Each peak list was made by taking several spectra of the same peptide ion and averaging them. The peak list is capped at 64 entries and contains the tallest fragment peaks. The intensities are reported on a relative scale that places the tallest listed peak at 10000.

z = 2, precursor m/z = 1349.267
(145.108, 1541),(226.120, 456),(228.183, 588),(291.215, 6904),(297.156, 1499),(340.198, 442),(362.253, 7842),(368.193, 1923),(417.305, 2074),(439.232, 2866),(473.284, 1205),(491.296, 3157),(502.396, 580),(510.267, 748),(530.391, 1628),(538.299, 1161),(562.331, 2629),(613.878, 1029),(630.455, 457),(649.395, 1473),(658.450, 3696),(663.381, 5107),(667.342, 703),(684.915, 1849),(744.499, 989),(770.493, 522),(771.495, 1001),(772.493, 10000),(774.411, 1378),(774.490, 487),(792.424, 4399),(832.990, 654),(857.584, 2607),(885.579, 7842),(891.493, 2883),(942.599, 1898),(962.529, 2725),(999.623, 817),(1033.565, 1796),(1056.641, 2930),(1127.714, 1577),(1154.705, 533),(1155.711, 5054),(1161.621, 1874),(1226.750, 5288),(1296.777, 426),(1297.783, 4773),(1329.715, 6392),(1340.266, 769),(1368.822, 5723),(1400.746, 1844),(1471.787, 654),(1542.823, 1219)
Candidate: (itraq4)-K(itraq4)LQNIGGGVAAAPAGAAAVETAEAK(itraq4)
How sure: high
Not ruled out: none in contention
Chemical formula: C109[13C]9H201N32[15N]3O36 | Monoisotopic mass: 2696.5186 Da | Intensity explained: 93% | From protein: Large ribosomal subunit protein P2 (MAL3P3.19, O00806) | Protein positions: 63-87 | Residues whose order the peaks leave open: P13-A14, G15-A16
Matched peaks:
- y1, 291.22
- y2, 362.25
- y3, 491.30
- y4, 562.33
- y5, 663.38
- y6, 792.42
- y7, 891.49
- y8, 962.53
- y9, 1033.57
- y11, 1161.62
- y13, 1329.72
- y14, 1400.75
- y15, 1471.79
- y16, 1542.82
- b1, 417.31
- b2, 530.39
- b3, 658.45
- b4, 772.49
- b5, 885.58
- b6, 942.60
- b7, 999.62
- b8, 1056.64
- b9, 1155.71
- b10, 1226.75
- b11, 1297.78
- b12, 1368.82
- b12 2+, 684.92
- b16 2+, 832.99
- y3-H2O, 473.28
- y6-H2O, 774.41
- a2, 502.40
- a3, 630.46
- a4, 744.50
- a5, 857.58
- a9, 1127.71
- parent-H2O 2+, 1340.27
- internal-PAG, 226.12
- internal-APAG, 297.16
- internal-PAGAA, 368.19
- internal-PAGAAA, 439.23
- intact tag, 145.11

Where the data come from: Origin (species): Plasmodium falciparum. Fragmented by HCD.